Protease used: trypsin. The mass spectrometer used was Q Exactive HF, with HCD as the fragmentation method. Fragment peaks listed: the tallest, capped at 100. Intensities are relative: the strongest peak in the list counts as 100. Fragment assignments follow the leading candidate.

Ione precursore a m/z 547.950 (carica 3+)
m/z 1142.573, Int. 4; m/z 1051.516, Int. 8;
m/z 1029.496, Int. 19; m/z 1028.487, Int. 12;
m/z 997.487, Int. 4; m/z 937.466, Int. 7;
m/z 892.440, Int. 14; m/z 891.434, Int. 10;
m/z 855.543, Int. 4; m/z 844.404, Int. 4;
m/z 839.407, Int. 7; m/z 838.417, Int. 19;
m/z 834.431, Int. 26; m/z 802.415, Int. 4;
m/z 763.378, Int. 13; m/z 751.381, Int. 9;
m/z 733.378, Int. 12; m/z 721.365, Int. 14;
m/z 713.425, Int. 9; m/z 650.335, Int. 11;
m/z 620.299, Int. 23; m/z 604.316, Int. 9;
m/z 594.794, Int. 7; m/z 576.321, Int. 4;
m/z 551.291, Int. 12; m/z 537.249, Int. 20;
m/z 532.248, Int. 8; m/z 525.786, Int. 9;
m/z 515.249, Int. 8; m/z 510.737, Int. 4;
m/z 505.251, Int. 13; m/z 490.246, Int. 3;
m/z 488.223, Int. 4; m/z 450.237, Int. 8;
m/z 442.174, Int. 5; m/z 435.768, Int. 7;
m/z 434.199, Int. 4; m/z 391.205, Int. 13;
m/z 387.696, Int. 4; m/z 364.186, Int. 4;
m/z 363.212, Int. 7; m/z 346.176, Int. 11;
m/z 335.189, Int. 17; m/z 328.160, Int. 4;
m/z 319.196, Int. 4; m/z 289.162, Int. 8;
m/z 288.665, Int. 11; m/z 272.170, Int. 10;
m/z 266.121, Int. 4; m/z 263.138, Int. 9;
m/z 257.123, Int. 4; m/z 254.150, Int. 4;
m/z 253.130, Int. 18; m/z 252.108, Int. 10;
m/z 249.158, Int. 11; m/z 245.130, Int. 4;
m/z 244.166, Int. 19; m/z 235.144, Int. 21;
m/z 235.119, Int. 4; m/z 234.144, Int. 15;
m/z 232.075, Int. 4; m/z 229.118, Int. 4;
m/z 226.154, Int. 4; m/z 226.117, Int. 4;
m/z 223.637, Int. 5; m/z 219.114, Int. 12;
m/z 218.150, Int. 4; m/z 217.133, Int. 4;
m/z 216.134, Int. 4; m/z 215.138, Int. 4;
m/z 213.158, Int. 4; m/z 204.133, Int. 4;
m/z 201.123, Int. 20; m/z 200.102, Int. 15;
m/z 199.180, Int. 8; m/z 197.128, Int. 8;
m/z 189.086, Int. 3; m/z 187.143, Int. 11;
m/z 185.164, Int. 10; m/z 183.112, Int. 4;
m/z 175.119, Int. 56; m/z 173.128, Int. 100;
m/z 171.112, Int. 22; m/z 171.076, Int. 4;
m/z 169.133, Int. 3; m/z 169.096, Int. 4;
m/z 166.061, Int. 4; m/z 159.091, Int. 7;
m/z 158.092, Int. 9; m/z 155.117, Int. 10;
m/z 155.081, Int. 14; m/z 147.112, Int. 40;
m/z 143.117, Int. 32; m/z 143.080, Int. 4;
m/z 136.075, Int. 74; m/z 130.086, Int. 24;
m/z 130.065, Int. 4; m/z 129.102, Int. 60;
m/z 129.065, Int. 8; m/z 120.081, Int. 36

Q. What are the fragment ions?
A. 129.102 [y(1)-H2O] | 130.086 [y(1)-NH3] | 147.112 [y(1)] | 173.128 [a(2)] | 183.112 [b(2)-H2O] | 201.123 [b(2)] | 216.134 [y(2)-H2O] | 234.144 [y(2)] | 254.150 [int PGV] | 335.189 [y(3)] | 391.205 [int PGVH] | 505.251 [int PGVHN] | 537.249 [y(5)] | 594.794 [y(11)++] | 604.316 [int PGVHNV] | 650.335 [y(6)] | 721.365 [y(14)++] | 751.381 [y(7)] | 838.417 [y(8)] | 1051.516 [y(10)]

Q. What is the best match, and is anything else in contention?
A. SLPGVHNVSTLSDTSK
Confidence: 99%
Runners-up: n/a
Probable co-eluting peptide: VYTLSVSGDR (2+), giving 175.119 [y(1)] | 263.138 [b(2)] | 364.186 [b(3)] | 434.199 [y(4)] | 620.299 [y(6)] | 733.378 [y(7)] | 834.431 [y(8)] | 997.487 [y(9)]